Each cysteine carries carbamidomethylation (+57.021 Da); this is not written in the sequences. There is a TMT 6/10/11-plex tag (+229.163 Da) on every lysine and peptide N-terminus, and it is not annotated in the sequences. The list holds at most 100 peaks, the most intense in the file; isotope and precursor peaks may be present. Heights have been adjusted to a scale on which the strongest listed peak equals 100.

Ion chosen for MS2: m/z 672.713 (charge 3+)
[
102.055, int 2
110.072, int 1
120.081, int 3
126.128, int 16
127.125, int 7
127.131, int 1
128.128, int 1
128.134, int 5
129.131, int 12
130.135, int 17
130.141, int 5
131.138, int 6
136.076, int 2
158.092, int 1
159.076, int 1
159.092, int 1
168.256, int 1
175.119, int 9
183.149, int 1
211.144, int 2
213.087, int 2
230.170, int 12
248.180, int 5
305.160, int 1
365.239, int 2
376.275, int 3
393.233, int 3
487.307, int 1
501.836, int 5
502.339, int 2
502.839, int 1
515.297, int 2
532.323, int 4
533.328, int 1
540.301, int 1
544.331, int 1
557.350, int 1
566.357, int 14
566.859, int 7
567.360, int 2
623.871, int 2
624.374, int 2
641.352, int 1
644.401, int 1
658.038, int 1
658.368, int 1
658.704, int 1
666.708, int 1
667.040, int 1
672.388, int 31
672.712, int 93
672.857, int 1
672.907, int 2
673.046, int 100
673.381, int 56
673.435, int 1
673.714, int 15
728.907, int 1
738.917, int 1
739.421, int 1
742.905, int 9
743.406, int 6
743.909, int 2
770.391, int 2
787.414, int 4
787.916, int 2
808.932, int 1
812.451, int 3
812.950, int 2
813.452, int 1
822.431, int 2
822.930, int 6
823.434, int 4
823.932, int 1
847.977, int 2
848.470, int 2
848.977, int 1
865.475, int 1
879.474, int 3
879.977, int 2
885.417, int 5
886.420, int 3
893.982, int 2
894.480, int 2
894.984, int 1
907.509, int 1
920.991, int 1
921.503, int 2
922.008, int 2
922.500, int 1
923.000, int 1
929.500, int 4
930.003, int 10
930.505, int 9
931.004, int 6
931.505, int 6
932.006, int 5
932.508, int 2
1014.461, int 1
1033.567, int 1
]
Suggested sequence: YFTEDELKPLFR - 0.99
Modifications: only the fixed ones
Elemental formula: C90[13C]8H148N18[15N]2O25
Explained intensity: 77%
Bond coverage: 9 of 11
Observed mass: 2015.117 Da
Residues whose order the peaks leave open: L7-K8, P9-L10
Annotation:
precursor+++ iso1: 673.05
precursor+++: 672.71
precursor+++ iso2: 673.38
reporter ion: 130.14
reporter ion: 126.13
precursor+++ iso3: 673.71
y7++: 566.36
reporter ion: 129.13
cleaved tag: 230.17
b8++: 742.91
y1: 175.12
y7++ iso1: 566.86
reporter ion: 127.13
b8++ iso1: 743.41
reporter ion: 131.14
reporter ion: 128.13
b5: 885.42
y6++: 501.84
reporter ion: 130.14
y4: 532.32
imm. F: 120.08
b1: 393.23
b5 iso1: 886.42
y11++: 812.45
imm. Y: 136.08
y8++: 623.87
y4-NH3: 515.30
b11++ iso1: 922.01
y11++ iso1: 812.95
b8++ iso2: 743.91
y7++ iso2: 567.36
b10++ iso1: 848.47
y6++ iso1: 502.34
b11++: 921.50
b4: 770.39
imm. E: 102.06
b10++: 847.98
a1: 365.24
int PL: 211.14
y8++ iso1: 624.37
b6: 1014.46
y2-NH3: 305.16
y1-NH3: 158.09
int PL-CO: 183.15
b3: 641.35
reporter ion: 127.13
precursor-H2O+++: 666.71
b2: 540.30
y10++: 738.92
precursor-H2O+++ iso1: 667.04
y4 iso1: 533.33
y11++ iso2: 813.45
y6++ iso2: 502.84
b10++ iso2: 848.98
y10++ iso1: 739.42
y7-H2O++: 557.35
reporter ion: 128.13

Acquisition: Sample source (organism): Oceanidesulfovibrio marinus. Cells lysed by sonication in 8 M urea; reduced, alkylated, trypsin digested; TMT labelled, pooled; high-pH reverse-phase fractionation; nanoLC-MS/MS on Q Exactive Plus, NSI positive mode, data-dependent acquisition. The sample: run type: fraction series; strain: CS1; material: cells. Protease: trypsin. Note that the data were acquired on Q Exactive Plus with HCD fragmentation.